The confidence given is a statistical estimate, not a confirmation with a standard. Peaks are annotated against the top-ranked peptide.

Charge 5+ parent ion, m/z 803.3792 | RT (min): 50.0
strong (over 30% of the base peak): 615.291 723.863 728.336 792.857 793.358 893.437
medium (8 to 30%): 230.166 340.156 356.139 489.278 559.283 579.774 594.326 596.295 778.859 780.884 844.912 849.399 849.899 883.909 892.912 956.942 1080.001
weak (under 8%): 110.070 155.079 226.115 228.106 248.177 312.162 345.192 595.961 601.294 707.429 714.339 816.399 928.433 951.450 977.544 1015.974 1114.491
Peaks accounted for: 594.33 [y6], 977.54 [y9], 489.28 [y9++], 723.86 [y13++], 780.88 [y14++], 816.40 [y15++], 844.91 [y16++], 893.44 [y17++], 595.96 [y17+++], 345.19 [b1], 559.28 [b3], 579.77 [b9++], 615.29 [b10++], 728.34 [b12++], 792.86 [b13++], 849.40 [b14++], 892.91 [b15++], 928.43 [b16++], 956.94 [b17++], 1114.49 [b20++], 312.16 [y3-NH3], 883.91 [b15-H2O++], 155.08 [internal PG], 226.12 [internal PQ], 340.16 [internal NPQ], 356.14 [internal PEE], 230.17 [intact tag], 596.30 [y17+++ M+1], 793.36 [b13++ M+1], 849.90 [b14++ M+1]
Proposed peptide: [TMT6plex]-DVDAGRGEEAPEELSAGAEDPGANPQEDVQRPPAPGR
Assignment confidence: very likely
Close rivals: nothing close
Mods: a TMT 6/10/11-plex tag on the N-terminus; Error: -10.0 ppm; Share of listed intensity explained: 88%; Bonds covered: 17 of 36; Protein's organism: Mus musculus; Stretches of unproven order: V2-D3, A4-E9, P11-E12, A18-D20, P25-D28, V29-R31, P32-R37

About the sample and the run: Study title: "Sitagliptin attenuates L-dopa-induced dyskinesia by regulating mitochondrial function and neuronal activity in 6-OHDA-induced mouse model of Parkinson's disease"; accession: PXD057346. organism=Mus musculus. Sample conditions: run type: fraction series; material: striatum; mixed conditions: vehicle + L-dopa and sitagliptin + L-dopa; fraction: fraction 07. Digestion enzyme: trypsin. MS/MS on Orbitrap Exploris 240, fragmentation by HCD.